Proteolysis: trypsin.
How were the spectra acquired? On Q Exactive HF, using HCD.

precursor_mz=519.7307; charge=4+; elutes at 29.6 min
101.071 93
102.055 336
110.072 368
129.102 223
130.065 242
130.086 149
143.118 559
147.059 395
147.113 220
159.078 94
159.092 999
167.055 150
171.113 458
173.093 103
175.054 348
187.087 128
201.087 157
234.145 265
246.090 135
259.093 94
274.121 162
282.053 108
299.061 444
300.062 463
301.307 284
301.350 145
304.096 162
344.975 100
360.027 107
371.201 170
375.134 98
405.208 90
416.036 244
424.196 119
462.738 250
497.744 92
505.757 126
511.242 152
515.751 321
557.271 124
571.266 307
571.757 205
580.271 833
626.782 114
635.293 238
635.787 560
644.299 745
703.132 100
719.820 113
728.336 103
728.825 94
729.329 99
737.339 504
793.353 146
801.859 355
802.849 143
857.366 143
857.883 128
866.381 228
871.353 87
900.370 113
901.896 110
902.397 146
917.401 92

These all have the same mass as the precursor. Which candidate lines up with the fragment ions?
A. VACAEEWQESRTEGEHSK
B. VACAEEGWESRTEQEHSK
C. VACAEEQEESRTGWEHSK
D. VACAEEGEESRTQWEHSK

A fits best.

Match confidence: high
Fragment annotation:
101.071: Imm-Q
102.055: Imm-E
110.072: Imm-H
129.102: y1-H2O
130.086: y1-NH3
143.118: a2
147.059: internal AC-CO
147.113: y1
159.092: Imm-W
171.113: b2
173.093: internal AE-CO
175.054: internal AC
201.087: internal AE
234.145: y2
246.090: internal ACA
259.093: internal EE
274.121: b3
304.096: internal CAE
371.201: y3
375.134: internal ACAE
515.751: y9++
557.271: y5
571.266: y10-H2O++
571.757: y10-NH3++
580.271: y10++
635.293: y11-H2O++
635.787: y11-NH3++
644.299: y11++
728.336: y12-H2O++
728.825: y12-NH3++
729.329: y12-NH3++ iso1
737.339: y12++
793.353: y13-NH3++
801.859: y13++
857.366: y14-H2O++
866.381: y14++
901.896: y15++
902.397: y15++ iso1